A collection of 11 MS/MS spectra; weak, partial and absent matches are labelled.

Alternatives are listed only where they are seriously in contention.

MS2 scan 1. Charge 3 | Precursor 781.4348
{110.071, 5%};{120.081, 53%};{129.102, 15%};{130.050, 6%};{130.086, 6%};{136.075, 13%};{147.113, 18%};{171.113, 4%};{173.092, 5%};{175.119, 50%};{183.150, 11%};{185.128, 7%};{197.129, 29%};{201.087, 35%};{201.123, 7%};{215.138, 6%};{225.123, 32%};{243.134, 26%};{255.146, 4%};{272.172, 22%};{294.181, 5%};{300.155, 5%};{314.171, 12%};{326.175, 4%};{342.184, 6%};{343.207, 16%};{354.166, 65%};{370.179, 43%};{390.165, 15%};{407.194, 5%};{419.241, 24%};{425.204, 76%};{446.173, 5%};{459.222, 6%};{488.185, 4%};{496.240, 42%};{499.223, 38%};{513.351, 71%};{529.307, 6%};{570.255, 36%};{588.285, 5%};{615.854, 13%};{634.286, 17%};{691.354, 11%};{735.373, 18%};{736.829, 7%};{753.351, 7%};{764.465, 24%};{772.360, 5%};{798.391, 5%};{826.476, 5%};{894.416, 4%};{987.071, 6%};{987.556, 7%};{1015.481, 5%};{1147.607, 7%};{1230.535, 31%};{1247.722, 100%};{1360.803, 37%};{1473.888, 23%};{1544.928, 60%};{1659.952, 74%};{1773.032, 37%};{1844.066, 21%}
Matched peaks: 175.119 = y(1), 513.351 = y(4), 826.476 = y(7), 1247.722 = y(11), 1360.803 = y(12), 1473.888 = y(13), 1544.928 = y(14), 1659.952 = y(15), 1773.032 = y(16), 1844.066 = y(17), 987.071 = y(18) 2+, 370.179 = b(3), 499.223 = b(4), 570.255 = b(5), 615.854 = y(11)-NH3 2+, 342.184 = a(3), 173.092 = int EA-CO, 185.128 = int AL, 201.087 = int EA, 215.138 = int IE-CO, 225.123 = int IE-H2O, 243.134 = int IE, 300.155 = int ALD, 314.171 = int IEA
Best match: C[Pyro-carbamidomethyl]LIEALDAILPPARPTDKPLR
Estimated probability: 0.70
Alternative assignments: something unlisted (prob. 0.30)

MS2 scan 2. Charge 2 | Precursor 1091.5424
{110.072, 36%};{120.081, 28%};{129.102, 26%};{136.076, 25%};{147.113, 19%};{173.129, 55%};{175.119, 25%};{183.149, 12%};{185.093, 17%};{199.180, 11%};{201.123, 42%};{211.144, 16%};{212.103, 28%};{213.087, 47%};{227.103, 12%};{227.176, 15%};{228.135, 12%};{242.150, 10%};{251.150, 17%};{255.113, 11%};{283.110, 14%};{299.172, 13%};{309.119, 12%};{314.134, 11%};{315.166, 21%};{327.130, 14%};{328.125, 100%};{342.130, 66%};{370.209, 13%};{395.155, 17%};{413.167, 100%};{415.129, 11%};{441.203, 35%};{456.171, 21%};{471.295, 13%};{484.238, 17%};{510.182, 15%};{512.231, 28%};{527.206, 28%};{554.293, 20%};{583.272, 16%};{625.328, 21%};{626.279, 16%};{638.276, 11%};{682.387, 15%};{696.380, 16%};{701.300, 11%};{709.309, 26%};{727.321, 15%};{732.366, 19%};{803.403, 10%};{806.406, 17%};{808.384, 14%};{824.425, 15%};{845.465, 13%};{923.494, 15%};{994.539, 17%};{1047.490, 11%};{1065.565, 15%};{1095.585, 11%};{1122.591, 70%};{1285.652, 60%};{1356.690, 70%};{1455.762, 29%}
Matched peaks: 328.125 = y(3), 554.293 = y(5), 625.328 = y(6), 824.425 = y(8), 923.494 = y(9), 994.539 = y(10), 1065.565 = y(11), 1122.591 = y(12), 1285.652 = y(13), 1356.690 = y(14), 1455.762 = y(15), 201.123 = b(2), 315.166 = b(3), 727.321 = b(7), 638.276 = b(6)-H2O, 709.309 = b(7)-H2O, 808.384 = b(8)-H2O, 173.129 = a(2), 185.093 = int PD-CO, 199.180 = int IL-CO, 212.103 = int NP, 213.087 = int PD, 227.176 = int IL, 228.135 = int IN, 242.150 = int AVA, 251.150 = int LH, 299.172 = int AVQ, 327.130 = int NPD, 342.130 = int PDE, 370.209 = int AAVQ, 413.167 = int PDEA, 456.171 = int NPDE, 583.272 = int PDEAVA, 110.072 = imm. H, 136.076 = imm. Y
Best match: SINPDEAVAYGAAVQAAILHGD
Estimated probability: 0.99
Modified residues: none; Precursor error: +0.0 ppm; Bonds covered: 13 of 21

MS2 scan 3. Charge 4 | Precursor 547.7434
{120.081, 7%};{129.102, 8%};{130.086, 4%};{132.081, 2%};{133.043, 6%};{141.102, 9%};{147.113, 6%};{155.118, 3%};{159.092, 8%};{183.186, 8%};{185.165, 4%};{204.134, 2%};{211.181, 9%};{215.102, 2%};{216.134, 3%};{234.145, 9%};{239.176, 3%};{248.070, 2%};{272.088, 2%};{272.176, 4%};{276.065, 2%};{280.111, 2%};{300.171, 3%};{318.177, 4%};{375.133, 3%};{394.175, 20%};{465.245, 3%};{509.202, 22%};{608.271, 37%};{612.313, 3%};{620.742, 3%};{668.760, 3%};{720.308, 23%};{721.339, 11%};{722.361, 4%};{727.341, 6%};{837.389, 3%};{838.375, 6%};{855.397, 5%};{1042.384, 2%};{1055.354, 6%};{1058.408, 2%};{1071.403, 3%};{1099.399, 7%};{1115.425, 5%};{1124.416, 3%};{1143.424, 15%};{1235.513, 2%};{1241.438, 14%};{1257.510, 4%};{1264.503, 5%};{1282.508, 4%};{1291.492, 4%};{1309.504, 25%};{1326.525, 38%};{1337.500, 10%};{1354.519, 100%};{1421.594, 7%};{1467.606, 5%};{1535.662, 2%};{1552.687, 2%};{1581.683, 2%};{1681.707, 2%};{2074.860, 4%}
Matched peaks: 147.113 = y(1), 234.145 = y(2), 394.175 = y(3), 509.202 = y(4), 608.271 = y(5), 1581.683 = y(15), 2074.860 = y(18), 300.171 = b(2), 1143.424 = b(10), 1354.519 = b(12), 1467.606 = b(13), 129.102 = y(1)-H2O, 130.086 = y(1)-NH3, 216.134 = y(2)-H2O, 1337.500 = b(12)-NH3, 272.176 = a(2), 1115.425 = a(10), 1326.525 = a(12), 215.102 = int VD, 248.070 = int C[Carbamidomethyl]S, 276.065 = int DC[Carbamidomethyl], 375.133 = int VDC[Carbamidomethyl], 120.081 = imm. F, 133.043 = imm. C(cam), 159.092 = imm. W
Best match: IWC[Carbamidomethyl]FGPEGTGPNILVDC[Carbamidomethyl]SK with a calcium ion in place of two protons (+37.947 Da); the site is not settled
Estimated probability: 0.90

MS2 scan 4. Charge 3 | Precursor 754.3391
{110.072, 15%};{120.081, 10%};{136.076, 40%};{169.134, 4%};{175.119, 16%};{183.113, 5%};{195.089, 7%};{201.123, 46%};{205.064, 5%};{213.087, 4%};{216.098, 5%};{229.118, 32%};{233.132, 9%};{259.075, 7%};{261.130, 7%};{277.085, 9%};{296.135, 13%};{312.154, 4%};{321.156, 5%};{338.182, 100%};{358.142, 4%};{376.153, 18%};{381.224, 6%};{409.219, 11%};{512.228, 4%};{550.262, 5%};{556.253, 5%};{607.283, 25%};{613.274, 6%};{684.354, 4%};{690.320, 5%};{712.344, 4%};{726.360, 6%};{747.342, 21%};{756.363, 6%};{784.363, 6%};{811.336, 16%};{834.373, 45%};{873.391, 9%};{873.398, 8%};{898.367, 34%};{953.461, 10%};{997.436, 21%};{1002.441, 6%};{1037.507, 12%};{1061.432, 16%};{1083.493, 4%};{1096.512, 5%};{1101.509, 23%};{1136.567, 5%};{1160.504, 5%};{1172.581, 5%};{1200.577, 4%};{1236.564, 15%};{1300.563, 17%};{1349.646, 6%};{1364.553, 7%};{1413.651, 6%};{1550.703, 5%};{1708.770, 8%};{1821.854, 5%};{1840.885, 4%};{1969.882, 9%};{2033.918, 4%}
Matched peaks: 175.119 = y(1), 338.182 = y(2), 550.262 = y(4), 607.283 = y(5), 811.336 = y(7), 898.367 = y(8), 1061.432 = y(9), 1160.504 = y(10), 229.118 = b(2), 1101.509 = b(10), 1200.577 = b(11), 321.156 = y(2)-NH3, 690.320 = y(6)-CH4SO, 747.342 = y(7)-CH4SO, 834.373 = y(8)-CH4SO, 997.436 = y(9)-CH4SO, 1096.512 = y(10)-CH4SO, 1083.493 = b(10)-H2O, 201.123 = a(2), 1172.581 = a(11), 195.089 = int GH, 205.064 = int GM[Oxidation], 213.087 = int PD, 296.135 = int TGH, 376.153 = int PDY, 409.219 = int ITGH, 110.072 = imm. H, 136.076 = imm. Y
Best match: VEMITGHIGM[Dioxidation]VYSGM[Oxidation]GPDYR
Estimated probability: 0.40
Alternative assignments: something unlisted (prob. 0.60)

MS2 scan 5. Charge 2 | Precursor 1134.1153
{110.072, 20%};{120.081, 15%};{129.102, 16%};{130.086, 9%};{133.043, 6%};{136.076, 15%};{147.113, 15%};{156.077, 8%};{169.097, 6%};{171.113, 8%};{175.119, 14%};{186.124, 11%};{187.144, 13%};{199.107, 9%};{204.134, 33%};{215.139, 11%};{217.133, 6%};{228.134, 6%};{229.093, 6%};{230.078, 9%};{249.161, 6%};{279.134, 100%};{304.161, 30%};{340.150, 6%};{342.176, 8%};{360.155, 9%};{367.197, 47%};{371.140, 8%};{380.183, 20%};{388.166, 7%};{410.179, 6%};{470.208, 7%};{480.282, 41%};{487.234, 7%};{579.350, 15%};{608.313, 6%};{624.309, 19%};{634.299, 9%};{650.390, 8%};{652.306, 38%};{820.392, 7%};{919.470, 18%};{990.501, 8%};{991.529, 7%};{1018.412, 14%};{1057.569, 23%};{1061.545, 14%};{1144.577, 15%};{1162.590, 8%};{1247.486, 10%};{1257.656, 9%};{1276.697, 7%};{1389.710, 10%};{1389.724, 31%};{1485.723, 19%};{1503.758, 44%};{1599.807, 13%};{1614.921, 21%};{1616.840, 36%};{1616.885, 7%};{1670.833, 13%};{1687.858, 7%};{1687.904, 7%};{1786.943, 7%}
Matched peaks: 147.113 = y(1), 204.134 = y(2), 367.197 = y(3), 480.282 = y(4), 579.350 = y(5), 650.390 = y(6), 1614.921 = y(16), 215.139 = b(2), 652.306 = b(6), 820.392 = b(8), 919.470 = b(9), 990.501 = b(10), 1061.545 = b(11), 1162.590 = b(12), 1389.710 = b(14), 1503.758 = b(15), 1616.840 = b(16), 1786.943 = b(18), 129.102 = y(1)-H2O, 130.086 = y(1)-NH3, 186.124 = y(2)-H2O, 634.299 = b(6)-H2O, 1144.577 = b(12)-H2O, 1257.656 = b(13)-H2O, 1599.807 = b(16)-NH3, 187.144 = a(2), 624.309 = a(6), 169.097 = int PA, 171.113 = int LG, 228.134 = int LN, 229.093 = int NN, 342.176 = int LNN, 110.072 = imm. H, 136.076 = imm. Y
Best match: TLGENHPAVAATLNNLAVLYGK at M+1
Estimated probability: 0.99
Modified residues: none; Bonds covered: 15 of 21

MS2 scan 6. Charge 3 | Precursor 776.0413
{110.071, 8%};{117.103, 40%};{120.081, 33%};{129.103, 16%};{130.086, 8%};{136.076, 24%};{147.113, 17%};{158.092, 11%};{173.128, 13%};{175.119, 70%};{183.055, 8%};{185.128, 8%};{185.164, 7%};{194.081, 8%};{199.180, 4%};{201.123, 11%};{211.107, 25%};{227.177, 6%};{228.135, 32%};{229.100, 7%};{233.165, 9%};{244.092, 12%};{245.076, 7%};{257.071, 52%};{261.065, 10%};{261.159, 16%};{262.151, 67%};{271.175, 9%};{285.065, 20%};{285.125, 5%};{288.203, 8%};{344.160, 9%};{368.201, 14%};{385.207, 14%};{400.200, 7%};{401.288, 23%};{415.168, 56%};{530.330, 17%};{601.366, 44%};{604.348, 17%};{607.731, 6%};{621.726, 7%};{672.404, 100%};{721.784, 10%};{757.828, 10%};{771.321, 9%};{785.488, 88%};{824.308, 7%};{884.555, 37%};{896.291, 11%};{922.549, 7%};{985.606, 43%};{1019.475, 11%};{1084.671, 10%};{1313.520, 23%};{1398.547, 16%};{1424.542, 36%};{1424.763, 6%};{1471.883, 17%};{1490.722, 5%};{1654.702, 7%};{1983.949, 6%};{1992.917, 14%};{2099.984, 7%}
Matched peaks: 175.119 = y(1), 288.203 = y(2), 401.288 = y(3), 530.330 = y(4), 601.366 = y(5), 672.404 = y(6), 785.488 = y(7), 884.555 = y(8), 985.606 = y(9), 1084.671 = y(10), 1983.949 = y(19), 228.135 = b(2), 896.291 = b(8), 1654.702 = b(16), 158.092 = y(1)-NH3, 271.175 = y(2)-NH3, 211.107 = b(2)-NH3, 1424.542 = b(14)-H2O, 173.128 = int VT-CO, 185.128 = int LA, 199.180 = int LL-CO, 201.123 = int VT, 227.177 = int LL, 244.092 = int QD, 385.207 = int LAAE
Best match: VQDDEVGDGTTSVTVLAAELLR + a calcium ion in place of two protons (+37.947 Da) (site open)
Estimated probability: 0.90

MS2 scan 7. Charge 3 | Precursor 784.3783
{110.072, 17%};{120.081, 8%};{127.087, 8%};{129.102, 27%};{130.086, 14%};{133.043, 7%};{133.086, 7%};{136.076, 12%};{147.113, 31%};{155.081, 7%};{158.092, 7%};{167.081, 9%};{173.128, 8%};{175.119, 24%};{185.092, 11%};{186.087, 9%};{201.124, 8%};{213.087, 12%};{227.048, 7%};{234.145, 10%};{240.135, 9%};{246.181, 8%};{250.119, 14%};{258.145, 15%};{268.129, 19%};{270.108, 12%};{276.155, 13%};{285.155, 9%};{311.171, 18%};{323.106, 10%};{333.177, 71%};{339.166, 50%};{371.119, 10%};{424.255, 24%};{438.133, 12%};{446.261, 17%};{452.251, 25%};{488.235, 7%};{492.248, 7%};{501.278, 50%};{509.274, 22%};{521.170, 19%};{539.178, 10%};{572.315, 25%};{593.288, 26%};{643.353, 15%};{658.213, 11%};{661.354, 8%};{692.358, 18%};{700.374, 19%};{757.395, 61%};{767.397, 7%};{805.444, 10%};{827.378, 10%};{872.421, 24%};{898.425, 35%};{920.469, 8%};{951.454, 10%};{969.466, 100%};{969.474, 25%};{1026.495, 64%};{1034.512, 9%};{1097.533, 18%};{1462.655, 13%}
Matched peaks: 175.119 = y(1), 501.278 = y(5), 572.315 = y(6), 643.353 = y(7), 700.374 = y(8), 757.395 = y(9), 872.421 = y(10), 969.474 = y(11), 1026.495 = y(12), 1097.533 = y(13), 898.425 = b(9), 969.466 = b(10), 158.092 = y(1)-NH3, 951.454 = b(10)-H2O, 127.087 = int GP-CO, 155.081 = int GP, 167.081 = int PS-H2O, 185.092 = int PS, 186.087 = int GGA, 213.087 = int PD, 240.135 = int AAP, 270.108 = int GPD, 311.171 = int AAPA, 110.072 = imm. H, 120.081 = imm. F
Best match: PVHTMFGGAAPSTAGPDGGAAPAASR
Estimated probability: 0.99
Modified residues: none; Precursor error: +0.3 ppm; Bonds covered: 12 of 25

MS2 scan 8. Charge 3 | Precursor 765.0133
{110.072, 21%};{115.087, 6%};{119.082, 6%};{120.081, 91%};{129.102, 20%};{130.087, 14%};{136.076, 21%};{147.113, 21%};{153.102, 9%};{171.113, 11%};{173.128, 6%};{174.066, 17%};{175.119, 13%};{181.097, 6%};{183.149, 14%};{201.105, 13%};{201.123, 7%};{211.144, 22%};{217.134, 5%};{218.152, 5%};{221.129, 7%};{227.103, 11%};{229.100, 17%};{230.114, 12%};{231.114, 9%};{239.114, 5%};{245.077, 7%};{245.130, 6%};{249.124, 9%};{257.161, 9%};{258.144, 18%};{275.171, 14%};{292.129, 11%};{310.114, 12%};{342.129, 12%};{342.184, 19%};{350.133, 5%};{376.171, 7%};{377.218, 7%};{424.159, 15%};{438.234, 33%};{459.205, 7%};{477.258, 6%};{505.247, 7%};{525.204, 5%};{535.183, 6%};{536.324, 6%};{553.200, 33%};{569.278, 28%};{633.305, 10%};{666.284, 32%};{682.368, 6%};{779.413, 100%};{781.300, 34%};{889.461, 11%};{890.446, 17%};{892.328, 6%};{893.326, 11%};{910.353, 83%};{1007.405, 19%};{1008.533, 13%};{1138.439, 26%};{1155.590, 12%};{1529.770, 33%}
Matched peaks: 147.113 = y(1), 275.171 = y(2), 438.234 = y(3), 569.278 = y(4), 779.413 = y(6), 1155.590 = y(9), 310.114 = b(3), 424.159 = b(4), 553.200 = b(5), 666.284 = b(6), 910.353 = b(8), 1007.405 = b(9), 1138.439 = b(10), 129.102 = y(1)-H2O, 130.087 = y(1)-NH3, 257.161 = y(2)-H2O, 258.144 = y(2)-NH3, 890.446 = y(7)-NH3, 893.326 = b(8)-NH3, 525.204 = a(5), 183.149 = int PL-CO, 201.105 = int PM-CO, 211.144 = int PL, 221.129 = int FT-CO, 227.103 = int EP, 229.100 = int PM, 230.114 = int TQ, 231.114 = int FT-H2O, 245.077 = int DE, 245.130 = int LM, 249.124 = int FT, 292.129 = int YQ, 342.129 = int DEP, 342.184 = int PLM, 376.171 = int PMF, 505.247 = int PLMY, 633.305 = int PLMYQ, 110.072 = imm. H, 120.081 = imm. F, 136.076 = imm. Y
Best match: N[Deamidated]GHNEIDEPMFTQPLMYQK
Estimated probability: 0.95
Modified residues: deamidation on N1; Precursor error: -0.5 ppm; Bonds covered: 12 of 18

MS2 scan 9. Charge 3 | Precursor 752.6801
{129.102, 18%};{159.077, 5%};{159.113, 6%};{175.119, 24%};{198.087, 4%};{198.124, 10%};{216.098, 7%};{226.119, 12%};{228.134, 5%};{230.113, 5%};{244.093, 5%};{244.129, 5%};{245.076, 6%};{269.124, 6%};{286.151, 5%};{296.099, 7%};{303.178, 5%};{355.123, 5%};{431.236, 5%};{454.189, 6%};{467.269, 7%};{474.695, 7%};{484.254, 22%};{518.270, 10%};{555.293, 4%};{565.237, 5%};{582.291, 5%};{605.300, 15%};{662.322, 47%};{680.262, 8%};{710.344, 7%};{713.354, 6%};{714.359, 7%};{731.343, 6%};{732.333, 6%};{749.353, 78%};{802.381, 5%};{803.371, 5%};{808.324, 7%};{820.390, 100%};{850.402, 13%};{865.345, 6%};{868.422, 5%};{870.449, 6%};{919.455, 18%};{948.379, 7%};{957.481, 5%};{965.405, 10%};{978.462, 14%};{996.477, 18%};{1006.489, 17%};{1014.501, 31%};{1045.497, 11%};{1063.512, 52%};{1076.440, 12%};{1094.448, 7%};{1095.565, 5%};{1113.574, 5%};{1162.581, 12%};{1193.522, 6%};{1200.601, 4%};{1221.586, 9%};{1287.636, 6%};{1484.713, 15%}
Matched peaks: 175.119 = y(1), 303.178 = y(2), 431.236 = y(3), 518.270 = y(4), 605.300 = y(5), 662.322 = y(6), 749.353 = y(7), 820.390 = y(8), 919.455 = y(9), 1006.489 = y(10), 1063.512 = y(11), 1162.581 = y(12), 296.099 = b(2), 565.237 = b(5), 680.262 = b(6), 808.324 = b(7), 865.345 = b(8), 1094.448 = b(10), 1193.522 = b(11), 286.151 = y(2)-NH3, 731.343 = y(7)-H2O, 732.333 = y(7)-NH3, 802.381 = y(8)-H2O, 803.371 = y(8)-NH3, 1045.497 = y(11)-H2O, 198.124 = b(2)-H3PO4, 582.291 = b(6)-H3PO4, 710.344 = b(7)-H3PO4, 868.422 = b(9)-H3PO4, 948.379 = b(9)-H2O, 474.695 = b(9)-H2O 2+, 996.477 = b(10)-H3PO4, 1076.440 = b(10)-H2O, 159.077 = int GT, 198.087 = int SQ-H2O, 216.098 = int SQ, 226.119 = int VGS-H2O, 228.134 = int QV, 230.113 = int TQ, 244.093 = int DQ, 244.129 = int VGS
Best match: KS[Phospho]PTADQGTQVGSVASGSSQQR
Estimated probability: 0.98
Modified residues: phosphorylation on S2; Precursor error: +0.2 ppm; Bonds covered: 17 of 21

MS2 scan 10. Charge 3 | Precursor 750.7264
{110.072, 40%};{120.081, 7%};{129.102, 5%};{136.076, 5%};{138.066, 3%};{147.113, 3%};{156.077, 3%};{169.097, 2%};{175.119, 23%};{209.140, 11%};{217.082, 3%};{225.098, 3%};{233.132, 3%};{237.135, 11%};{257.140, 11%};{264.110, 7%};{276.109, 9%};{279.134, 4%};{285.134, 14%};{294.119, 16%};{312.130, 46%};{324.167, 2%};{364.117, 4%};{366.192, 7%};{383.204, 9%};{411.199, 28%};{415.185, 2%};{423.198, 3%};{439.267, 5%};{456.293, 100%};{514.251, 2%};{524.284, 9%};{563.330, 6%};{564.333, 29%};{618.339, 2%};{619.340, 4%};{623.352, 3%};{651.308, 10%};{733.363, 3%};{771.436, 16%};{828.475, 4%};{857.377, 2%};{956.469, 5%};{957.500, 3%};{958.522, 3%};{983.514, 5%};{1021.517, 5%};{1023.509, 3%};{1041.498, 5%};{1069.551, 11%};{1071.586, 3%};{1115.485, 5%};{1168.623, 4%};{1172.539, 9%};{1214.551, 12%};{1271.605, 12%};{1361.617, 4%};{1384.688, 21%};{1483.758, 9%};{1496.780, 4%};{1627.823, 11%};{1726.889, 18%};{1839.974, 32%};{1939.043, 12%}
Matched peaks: 175.119 = y(1), 456.293 = y(4), 771.436 = y(7), 983.514 = y(9), 1496.780 = y(14), 1627.823 = y(15), 1726.889 = y(16), 1839.974 = y(17), 1939.043 = y(18), 312.130 = b(3), 411.199 = b(4), 524.284 = b(5), 623.352 = b(6), 439.267 = y(4)-NH3, 294.119 = b(3)-H2O, 383.204 = a(4), 169.097 = int PA, 209.140 = int HV-CO, 225.098 = int SH, 237.135 = int HV, 324.167 = int SHV, 110.072 = imm. H
Best match: SSHVIVMAATNRPN[Deamidated]SIDPALR
Estimated probability: 0.85
Alternative assignments: something unlisted (prob. 0.15)
Modified residues: deamidation on N14; Precursor error: -0.6 ppm; Bonds covered: 9 of 20

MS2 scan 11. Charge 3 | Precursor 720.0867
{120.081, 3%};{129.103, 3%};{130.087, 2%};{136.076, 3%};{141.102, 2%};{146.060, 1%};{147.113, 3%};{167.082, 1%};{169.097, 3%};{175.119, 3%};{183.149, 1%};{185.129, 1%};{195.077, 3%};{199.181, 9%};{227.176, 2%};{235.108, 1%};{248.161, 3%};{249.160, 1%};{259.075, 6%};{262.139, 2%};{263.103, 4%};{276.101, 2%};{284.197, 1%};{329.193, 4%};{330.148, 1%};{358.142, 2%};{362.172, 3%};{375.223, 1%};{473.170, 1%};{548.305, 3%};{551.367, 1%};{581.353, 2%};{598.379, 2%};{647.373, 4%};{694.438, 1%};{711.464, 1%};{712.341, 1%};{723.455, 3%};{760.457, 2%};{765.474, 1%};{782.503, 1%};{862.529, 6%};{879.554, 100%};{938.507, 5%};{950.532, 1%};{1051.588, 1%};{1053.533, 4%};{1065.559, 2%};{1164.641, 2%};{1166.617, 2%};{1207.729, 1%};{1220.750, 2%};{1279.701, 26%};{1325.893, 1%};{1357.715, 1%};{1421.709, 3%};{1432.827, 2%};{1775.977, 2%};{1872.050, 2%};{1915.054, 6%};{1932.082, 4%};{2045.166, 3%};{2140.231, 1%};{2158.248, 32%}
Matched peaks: 175.119 = y(1), 329.193 = y(3), 598.379 = y(5), 711.464 = y(6), 782.503 = y(7), 879.554 = y(8), 1220.750 = y(11), 1432.827 = y(13), 1932.082 = y(18), 2045.166 = y(19), 227.176 = b(2), 284.197 = b(3), 938.507 = b(9), 1051.588 = b(10), 1279.701 = b(12), 581.353 = y(5)-NH3, 694.438 = y(6)-NH3, 765.474 = y(7)-NH3, 862.529 = y(8)-NH3, 1915.054 = y(18)-NH3, 199.181 = a(2), 2158.248 = prec, 141.102 = int PA-CO, 169.097 = int PA, 185.129 = int AI, 551.367 = int PAILR
Best match: IIGATNRPDIIDPAILRPGR
Estimated probability: 0.99
Modified residues: none; Precursor error: +0.0 ppm; Bonds covered: 12 of 19

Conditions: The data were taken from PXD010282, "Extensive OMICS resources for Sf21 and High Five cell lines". Organisms in this study: Spodoptera frugiperda and Trichoplusia ni. The proteins underwent trypsin digestion. Fragment peaks have been charge-reduced to 1+ wherever their charge could be determined.